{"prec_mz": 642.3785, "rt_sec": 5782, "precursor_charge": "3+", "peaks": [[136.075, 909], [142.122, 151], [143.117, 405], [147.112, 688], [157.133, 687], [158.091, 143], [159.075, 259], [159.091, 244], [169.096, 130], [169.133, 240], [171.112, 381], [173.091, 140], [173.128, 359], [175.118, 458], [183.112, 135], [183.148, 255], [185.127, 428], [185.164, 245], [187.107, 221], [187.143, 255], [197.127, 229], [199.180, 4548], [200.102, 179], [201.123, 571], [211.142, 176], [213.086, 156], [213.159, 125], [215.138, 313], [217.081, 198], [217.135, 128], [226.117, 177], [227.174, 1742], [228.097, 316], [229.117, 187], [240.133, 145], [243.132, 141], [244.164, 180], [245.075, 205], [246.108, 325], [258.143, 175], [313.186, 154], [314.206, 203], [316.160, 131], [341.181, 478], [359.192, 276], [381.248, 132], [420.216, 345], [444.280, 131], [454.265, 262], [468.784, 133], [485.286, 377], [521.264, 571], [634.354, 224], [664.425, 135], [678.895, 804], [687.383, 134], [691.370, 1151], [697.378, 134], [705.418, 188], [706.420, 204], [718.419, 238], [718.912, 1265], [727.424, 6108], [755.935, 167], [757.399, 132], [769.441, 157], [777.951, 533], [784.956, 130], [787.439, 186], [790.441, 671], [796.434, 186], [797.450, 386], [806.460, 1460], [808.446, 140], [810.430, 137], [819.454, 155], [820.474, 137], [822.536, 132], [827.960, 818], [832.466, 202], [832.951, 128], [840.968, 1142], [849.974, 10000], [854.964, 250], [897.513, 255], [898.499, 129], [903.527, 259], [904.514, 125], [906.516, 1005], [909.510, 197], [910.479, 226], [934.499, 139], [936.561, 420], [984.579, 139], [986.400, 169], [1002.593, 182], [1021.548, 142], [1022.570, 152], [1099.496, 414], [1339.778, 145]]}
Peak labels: 175.118: y(1) +R; 420.216: y(4) +STG; 521.264: y(5) +T; 634.354: y(6) +L; 691.370: y(7) +G; 790.441: y(8) +V; 903.527: y(9) +L; 1002.593: y(10) +V; 678.895: y(13)++ +PTR; 727.424: y(14)++ +P; 777.951: y(15)++ +T; 806.460: y(16)++ +G; 849.974: y(17)++ +S; 906.516: y(18)++ +L; 227.174: b(2) +LL; 314.206: b(3) +S; 158.091: y(1)-NH3; 316.160: y(3)-NH3; 984.579: y(10)-H2O; 718.419: y(14)-H2O++; 718.912: y(14)-NH3++; 769.441: y(15)-NH3++; 797.450: y(16)-H2O++; 840.968: y(17)-H2O++; 897.513: y(18)-H2O++; 454.265: b(5)-H2O; 199.180: a(2); 143.117: int(GL-CO); 159.075: int(GT); 171.112: int(GL); 173.128: int(LS-CO); 183.112: int(LS-H2O); 185.164: int(VL-CO); 187.143: int(LT-CO); 197.127: int(LT-H2O); 201.123: int(LS); 213.159: int(VL); 215.138: int(LT); 228.097: int(SGT-H2O); 240.133: int(LSG-H2O); 246.108: int(SGT); 258.143: int(LSG); 359.192: int(LSGT)
Best hit: LLSGTPPTRVLVGLTSTGR, probability 0.99
Modifications: none | Calculated mass: 1924.1106 Da | Share of listed intensity explained: 75% | Bond coverage: 14 of 18 | Observed mass: 1924.114 Da

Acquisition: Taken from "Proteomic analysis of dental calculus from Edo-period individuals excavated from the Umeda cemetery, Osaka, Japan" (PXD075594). Sample details: organism: Homo sapiens; material: dental calculus (archaeological). The proteins were cleaved with trypsin. Fragment spectra were generated by HCD and measured on Q Exactive Plus.